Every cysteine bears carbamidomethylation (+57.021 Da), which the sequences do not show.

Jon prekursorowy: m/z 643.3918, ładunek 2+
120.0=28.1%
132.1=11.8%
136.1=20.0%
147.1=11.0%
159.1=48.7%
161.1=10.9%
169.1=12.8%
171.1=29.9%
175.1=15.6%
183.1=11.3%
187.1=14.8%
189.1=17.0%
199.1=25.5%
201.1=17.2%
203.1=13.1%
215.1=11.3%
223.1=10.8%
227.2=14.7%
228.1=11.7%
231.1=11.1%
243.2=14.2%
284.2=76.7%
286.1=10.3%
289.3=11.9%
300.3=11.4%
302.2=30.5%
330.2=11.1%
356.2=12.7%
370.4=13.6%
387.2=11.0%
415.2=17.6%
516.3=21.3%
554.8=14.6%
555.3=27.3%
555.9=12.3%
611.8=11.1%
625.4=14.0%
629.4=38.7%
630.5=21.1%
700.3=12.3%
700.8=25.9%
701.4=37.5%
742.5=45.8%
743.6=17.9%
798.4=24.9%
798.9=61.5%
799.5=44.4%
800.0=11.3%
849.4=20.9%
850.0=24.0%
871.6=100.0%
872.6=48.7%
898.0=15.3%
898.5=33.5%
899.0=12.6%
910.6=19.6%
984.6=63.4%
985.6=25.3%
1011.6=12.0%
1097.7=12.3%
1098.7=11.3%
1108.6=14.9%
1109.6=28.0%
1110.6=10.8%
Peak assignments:
147.1	y1 +K
289.3	y3 +AA
516.3	y5 +NL
629.4	y6 +I
742.5	y7 +I
871.6	y8 +E
984.6	y9 +L
1097.7	y10 +L
189.1	b2 +TS
302.2	b3 +L
415.2	b4 +L
201.1	y2-NH3
171.1	b2-H2O
284.2	b3-H2O
161.1	a2
387.2	a4
630.5	y6 13C
743.6	y7 13C
872.6	y8 13C
985.6	y9 13C
Match: TSLLEIINLAAK - high
Chemical formula: C58H104N14O18; Precursor error: +2.9 ppm; Bond coverage: 8 of 11; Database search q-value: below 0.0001; From protein: Histidine kinase (Nmar_0656, A9A3C3); Location: 282-293; Protein's organism: Nitrosopumilus maritimus

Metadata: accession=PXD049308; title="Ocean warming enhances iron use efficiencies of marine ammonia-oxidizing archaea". The sample comes from Nitrosopumilus maritimus SCM1. Experimental condition: strain: SCM1; material: whole cells; medium: trace metal clean medium with 1 mM ammonia. Enzyme used for proteolysis: trypsin. What were the spectra measured on? Orbitrap Fusion. Fragment masses are of low resolution, good to about 0.5 m/z.